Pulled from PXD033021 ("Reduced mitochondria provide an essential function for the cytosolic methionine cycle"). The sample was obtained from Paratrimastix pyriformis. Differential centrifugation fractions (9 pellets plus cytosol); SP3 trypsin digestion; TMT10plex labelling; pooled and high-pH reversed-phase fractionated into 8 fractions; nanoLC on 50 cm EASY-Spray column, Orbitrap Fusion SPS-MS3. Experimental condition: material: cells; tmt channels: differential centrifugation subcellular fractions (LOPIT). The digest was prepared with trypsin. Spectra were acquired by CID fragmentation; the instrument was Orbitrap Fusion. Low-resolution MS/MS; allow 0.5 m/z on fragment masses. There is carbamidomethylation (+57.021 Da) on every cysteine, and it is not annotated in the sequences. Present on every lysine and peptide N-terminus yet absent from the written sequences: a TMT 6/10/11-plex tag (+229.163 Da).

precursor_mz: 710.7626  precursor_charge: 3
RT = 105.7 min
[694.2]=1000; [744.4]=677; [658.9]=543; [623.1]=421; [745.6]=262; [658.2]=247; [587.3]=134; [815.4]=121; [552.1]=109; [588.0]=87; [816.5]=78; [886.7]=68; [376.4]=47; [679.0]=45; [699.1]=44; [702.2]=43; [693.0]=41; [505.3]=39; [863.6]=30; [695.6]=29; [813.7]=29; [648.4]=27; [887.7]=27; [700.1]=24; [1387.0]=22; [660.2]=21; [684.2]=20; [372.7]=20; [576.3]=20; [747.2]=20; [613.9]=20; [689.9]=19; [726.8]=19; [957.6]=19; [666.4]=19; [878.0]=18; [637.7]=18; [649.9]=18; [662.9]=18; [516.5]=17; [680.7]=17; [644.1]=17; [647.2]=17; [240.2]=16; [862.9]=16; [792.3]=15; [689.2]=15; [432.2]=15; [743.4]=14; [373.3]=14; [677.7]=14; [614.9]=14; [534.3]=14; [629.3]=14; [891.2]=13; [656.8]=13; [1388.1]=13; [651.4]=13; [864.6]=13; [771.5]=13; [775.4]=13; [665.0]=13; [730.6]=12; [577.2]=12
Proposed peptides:
1) PVVPVAAPAAAAAAPAAEK 99%
PTMs: only the fixed ones; Chemical formula: C92[13C]8H166N22[15N]2O26; Theoretical neutral mass: 2129.2614 Da; Error: +2.1 ppm; Taxon: Paratrimastix pyriformis
Fragment annotation: 376.4: y1; 505.3: y2; 744.4: y5; 815.4: y6; 886.7: y7; 863.6: b7; 552.1: b10²⁺; 587.3: b11²⁺; 623.1: b12²⁺; 658.9: b13²⁺; 1387.0: b14; 694.2: b14²⁺; 813.7: b17²⁺; 745.6: y5 isotope; 816.5: y6 isotope; 864.6: b7 isotope; 887.7: y7 isotope; 1388.1: b14 isotope